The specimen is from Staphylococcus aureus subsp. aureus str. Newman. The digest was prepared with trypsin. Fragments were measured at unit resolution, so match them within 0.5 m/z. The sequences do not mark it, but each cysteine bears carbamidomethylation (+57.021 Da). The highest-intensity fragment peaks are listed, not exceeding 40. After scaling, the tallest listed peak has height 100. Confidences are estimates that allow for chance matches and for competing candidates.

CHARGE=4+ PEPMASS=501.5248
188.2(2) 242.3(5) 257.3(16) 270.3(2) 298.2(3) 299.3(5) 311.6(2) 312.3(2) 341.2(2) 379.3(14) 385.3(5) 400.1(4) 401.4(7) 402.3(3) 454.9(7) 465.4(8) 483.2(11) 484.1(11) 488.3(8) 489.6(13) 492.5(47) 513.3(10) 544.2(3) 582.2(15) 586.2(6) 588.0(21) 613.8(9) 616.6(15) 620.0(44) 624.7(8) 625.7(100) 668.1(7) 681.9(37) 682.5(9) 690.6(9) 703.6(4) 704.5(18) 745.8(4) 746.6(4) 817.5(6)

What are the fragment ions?
385.3 = y3, 513.3 = y4, 257.3 = y4(2+), 588.0 = y14(3+), 242.3 = b3, 681.9 = b12(2+), 745.8 = b13(2+), 625.7 = b11(2+) or y15(3+)

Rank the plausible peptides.
GAILEDK(+8)YHTLIQQTEK(+8)
Confidence in the match: confident, 99%

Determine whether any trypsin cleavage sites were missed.
No missed cleavages.

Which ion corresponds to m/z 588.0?
m/z 588.0, ion y14(3+), the last 14 residues (LEDKYHTLIQQTEK), charge 3+.

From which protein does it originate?
Uncharacterized protein (NWMN_2348, A0A0H3KAA6), residues 72 to 88.